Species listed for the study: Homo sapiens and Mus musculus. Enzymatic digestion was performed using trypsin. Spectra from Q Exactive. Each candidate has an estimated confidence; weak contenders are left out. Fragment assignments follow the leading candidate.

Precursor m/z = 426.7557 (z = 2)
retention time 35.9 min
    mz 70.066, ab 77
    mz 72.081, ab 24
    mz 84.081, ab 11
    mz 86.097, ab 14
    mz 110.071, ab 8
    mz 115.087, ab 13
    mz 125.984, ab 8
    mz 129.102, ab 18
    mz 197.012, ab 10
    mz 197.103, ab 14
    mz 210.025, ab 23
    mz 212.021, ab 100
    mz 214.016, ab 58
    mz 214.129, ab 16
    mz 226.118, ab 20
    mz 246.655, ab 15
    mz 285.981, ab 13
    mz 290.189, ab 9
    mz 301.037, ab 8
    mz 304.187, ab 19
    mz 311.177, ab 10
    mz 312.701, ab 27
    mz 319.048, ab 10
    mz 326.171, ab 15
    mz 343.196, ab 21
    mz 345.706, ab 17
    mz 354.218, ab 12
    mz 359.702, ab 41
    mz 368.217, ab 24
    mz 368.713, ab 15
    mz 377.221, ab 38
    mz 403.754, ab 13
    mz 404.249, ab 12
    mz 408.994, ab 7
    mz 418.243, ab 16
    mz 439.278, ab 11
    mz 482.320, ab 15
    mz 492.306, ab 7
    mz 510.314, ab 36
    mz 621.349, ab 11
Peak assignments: y3 343.196 | b2 214.129 | b4 439.278 | b5 510.314 | b6^2 304.187 | b7^2 368.217 | y3-NH3 326.171 | b2-NH3 197.103 | b5-H2O 492.306 | b5-H2O^2 246.655 | b7-NH3^2 359.702 | a5 482.320 | parent-NH3^2 418.243 | int PQ 226.118 | imm P 70.066 | imm V 72.081 | imm K-NH3 84.081
Sequences that fit:
  GRPKAPQV, probability 99%
Mods: none
Molecular formula: C37H65N13O10
Explained intensity: 46%
Backbone bonds with an ion: 5 of 7
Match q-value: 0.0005
Neutral mass: 851.497 Da
Peptide ends: one end was not made by the enzyme
Residues whose order the peaks leave open: G1-R2, P3-K4